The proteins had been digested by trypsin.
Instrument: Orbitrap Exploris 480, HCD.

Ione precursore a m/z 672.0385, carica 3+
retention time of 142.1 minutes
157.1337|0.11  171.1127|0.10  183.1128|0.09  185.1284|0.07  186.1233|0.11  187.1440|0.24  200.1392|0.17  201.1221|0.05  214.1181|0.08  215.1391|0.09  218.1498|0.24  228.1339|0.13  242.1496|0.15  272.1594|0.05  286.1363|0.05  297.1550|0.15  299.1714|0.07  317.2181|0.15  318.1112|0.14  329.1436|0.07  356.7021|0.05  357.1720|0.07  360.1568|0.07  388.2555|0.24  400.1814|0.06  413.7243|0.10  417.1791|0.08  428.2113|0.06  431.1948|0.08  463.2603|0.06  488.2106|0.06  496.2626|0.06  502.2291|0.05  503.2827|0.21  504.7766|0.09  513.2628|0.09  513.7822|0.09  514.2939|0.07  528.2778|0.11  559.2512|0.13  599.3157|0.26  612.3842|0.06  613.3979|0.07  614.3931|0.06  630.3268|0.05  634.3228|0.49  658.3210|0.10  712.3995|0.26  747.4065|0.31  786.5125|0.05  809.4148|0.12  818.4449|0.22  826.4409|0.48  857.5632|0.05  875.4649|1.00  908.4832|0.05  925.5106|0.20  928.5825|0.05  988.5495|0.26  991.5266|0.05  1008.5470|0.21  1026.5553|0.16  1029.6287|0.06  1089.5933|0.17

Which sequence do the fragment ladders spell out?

The precursor ion (m/z 672.0385, charge 3+) has a neutral mass of 2013.094 Da.

Starting from water plus a proton (19.018), the y series reads from the C-terminus:
y2 218.1498: +199.1320 = a gap (could be A + K, in either order)
y3 317.2181: +99.0683 = V
y4 388.2555: +71.0374 = A
y5 503.2827: +115.0272 = D
y6 634.3228: +131.0401 = M
y7 747.4065: +113.0837 = L/I
y8 818.4449: +71.0384 = A
y9 875.4649: +57.0200 = G
y10 988.5495: +113.0846 = L/I
y11 1089.5933: +101.0438 = T
From the final y ion to the full peptide (MH+): 924.51 = a stretch that the mass alone does not identify

Stepping through the b ions from the N-terminus, beginning from a proton (1.007):
b2 200.1392: +199.1319 = a gap (could be A + K, in either order)
b? 528.2778: +328.1386 = a stretch that the mass alone does not identify
b? 599.3157: +71.0379 = A
b? 712.3995: +113.0838 = L/I
b? 826.4409: +114.0414 = N
b? 925.5106: +99.0697 = V
b? 1026.5553: +101.0447 = T

That gives <199.1319><328.1386>ALNVTLGALMDAV<199.1320>; these steps do not settle the rest. Any L could be I.

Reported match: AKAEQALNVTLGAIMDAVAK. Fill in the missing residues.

199.1319 = AK (calculated 199.132)
328.1386 = AEQ (calculated 328.138)
199.1320 = AK (calculated 199.132)
Total: 2013.093 Da calculated, 2013.094 Da from the precursor.

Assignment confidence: 0.99
Fragment assignments: 218.15: y2, 317.22: y3, 388.26: y4, 503.28: y5, 634.32: y6, 747.41: y7, 818.44: y8, 875.46: y9, 988.55: y10, 1089.59: y11, 200.14: b2, 528.28: b5, 599.32: b6, 712.40: b7, 356.70: b7²⁺, 826.44: b8, 413.72: b8²⁺, 925.51: b9, 463.26: b9²⁺, 1026.56: b10, 513.78: b10²⁺, 201.12: y2-NH3, 183.11: b2-NH3, 809.41: b8-NH3, 908.48: b9-NH3, 1008.55: b10-H2O, 504.78: b10-H2O²⁺, 157.13: int. AL-CO, 171.11: int. LG, 185.13: int. AL, 186.12: int. NV-CO, 187.14: int. TL-CO, 214.12: int. NV, 215.14: int. TL, 228.13: int. LN, 242.15: int. LGA, 272.16: int. TLG, 299.17: int. ALN, 318.11: int. MDA, 329.14: int. AEQ, 360.16: int. IMD, 400.18: int. AEQA, 417.18: int. MDAV, 431.19: int. AIMD